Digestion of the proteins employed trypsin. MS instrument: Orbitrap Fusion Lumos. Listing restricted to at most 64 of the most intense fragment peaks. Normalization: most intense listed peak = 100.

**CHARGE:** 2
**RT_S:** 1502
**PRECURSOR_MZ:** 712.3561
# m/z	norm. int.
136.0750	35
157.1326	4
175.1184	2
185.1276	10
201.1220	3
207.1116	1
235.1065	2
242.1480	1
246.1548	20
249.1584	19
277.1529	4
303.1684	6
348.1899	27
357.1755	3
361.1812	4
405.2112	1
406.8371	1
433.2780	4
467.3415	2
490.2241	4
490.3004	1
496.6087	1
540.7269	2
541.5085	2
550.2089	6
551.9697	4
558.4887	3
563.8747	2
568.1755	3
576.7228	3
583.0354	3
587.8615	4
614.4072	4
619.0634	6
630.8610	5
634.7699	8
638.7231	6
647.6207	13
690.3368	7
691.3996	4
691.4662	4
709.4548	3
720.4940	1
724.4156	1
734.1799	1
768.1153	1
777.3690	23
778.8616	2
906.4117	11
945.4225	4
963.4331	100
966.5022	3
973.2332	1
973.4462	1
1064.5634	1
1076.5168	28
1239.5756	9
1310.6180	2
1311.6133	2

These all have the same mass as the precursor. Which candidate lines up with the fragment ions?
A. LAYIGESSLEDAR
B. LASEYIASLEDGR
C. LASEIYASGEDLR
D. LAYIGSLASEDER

Result: A, LAYIGESSLEDAR.

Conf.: 99%
Annotation:
ion	m/z
y1	175.12
y2	246.15
y3	361.18
y4	490.22
y6	690.34
y7	777.37
y8	906.41
y9	963.43
y10	1076.52
y11	1239.58
y12	1310.62
b2	185.13
b3	348.19
y9-18	945.42
a2	157.13
internal SL	201.12
internal AY-28	207.11
internal AY	235.11
internal YI-28	249.16
internal YI	277.15
internal AYIG	405.21
immonium Y	136.08
y12 M+1	1311.61